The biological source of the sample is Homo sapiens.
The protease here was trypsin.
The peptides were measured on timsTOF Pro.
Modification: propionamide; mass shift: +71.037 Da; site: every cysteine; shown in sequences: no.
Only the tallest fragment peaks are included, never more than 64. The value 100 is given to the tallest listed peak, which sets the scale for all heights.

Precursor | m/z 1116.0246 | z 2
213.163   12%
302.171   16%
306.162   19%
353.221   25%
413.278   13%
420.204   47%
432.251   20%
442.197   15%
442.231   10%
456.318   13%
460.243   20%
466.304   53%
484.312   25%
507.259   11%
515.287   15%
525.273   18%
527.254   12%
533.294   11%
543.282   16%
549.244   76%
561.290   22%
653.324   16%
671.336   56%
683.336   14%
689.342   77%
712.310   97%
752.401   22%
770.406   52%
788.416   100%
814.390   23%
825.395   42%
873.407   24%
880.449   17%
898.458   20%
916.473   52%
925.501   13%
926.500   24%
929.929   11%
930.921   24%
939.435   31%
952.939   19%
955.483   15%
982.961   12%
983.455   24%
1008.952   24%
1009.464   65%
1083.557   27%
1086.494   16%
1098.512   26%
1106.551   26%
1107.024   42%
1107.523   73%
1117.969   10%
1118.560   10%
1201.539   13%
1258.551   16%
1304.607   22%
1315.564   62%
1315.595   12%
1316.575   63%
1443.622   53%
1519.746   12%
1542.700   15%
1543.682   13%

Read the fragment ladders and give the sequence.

Precursor at m/z 1116.0246 and 2+, hence neutral mass 2230.035 Da.

We read the y series from the C-terminus, starting from water plus a proton (19.018):
y2 306.162: +287.144 = maybe C(+71.04) + L/I, or M + R, or T + W; order not shown
y3 420.204: +114.042 = N
y4 549.244: +129.040 = E
y5 712.310: +163.066 = Y
y6 825.395: +113.085 = L/I
y7 939.435: +114.040 = N
y8 1086.494: +147.059 = F
y9 1201.539: +115.045 = D
y10 1258.551: +57.012 = G
y11 1315.564: +57.013 = G
y12 1443.622: +128.058 = Q
y13 1542.700: +99.078 = V
Remainder from the last y ion to MH+: 688.34 = a gap that this step does not resolve

Starting from a proton (1.007), the b series reads from the N-terminus:
b(n) 302.171: +301.164 = a gap that this step does not resolve
b(n) 460.243: +158.072 = maybe A + S, or G + T; order not shown
b(n) 561.290: +101.047 = T
b(n) 689.342: +128.052 = Q
b(n) 788.416: +99.074 = V
b(n) 916.473: +128.057 = Q
b(n) 1519.746: +603.273 = a gap that this step does not resolve

Reading, N- to C-terminus: (301.164 Da)(158.072 Da)TQVQGGDFNLYEN(287.144 Da) (unresolved stretches are given as masses). L = Leu or Ile.

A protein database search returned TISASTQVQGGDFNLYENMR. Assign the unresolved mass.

TIS accounts for the 301.164 gap (calc. 301.164).
AS accounts for the 158.072 gap (calc. 158.069).
MR accounts for the 287.144 gap (calc. 287.142).
The peptide's calculated mass is 2230.032 Da.

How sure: secure
Peak annotations: 788.416 [b8], 712.310 [y5], 689.342 [b7], 549.244 [y4], 1107.523 [p-NH3++], 1316.575 [y11 isotope], 1315.564 [y11], 671.336 [b7-H2O], 1443.622 [y12], 916.473 [b9], 770.406 [b8-H2O], 420.204 [y3], 825.395 [y6], 1107.024 [p-H2O++], 939.435 [y7], 1008.952 [y18++], 561.290 [b6], 460.243 [b5], 898.458 [b9-H2O], 306.162 [y2], 1258.551 [y10], 543.282 [b6-H2O], 302.171 [b3], 1086.494 [y8], 1542.700 [y13], 955.483 [b10-H2O], 1201.539 [y9], 1519.746 [b15], 533.294 [a6], 929.929 [y16++], 442.231 [b5-H2O]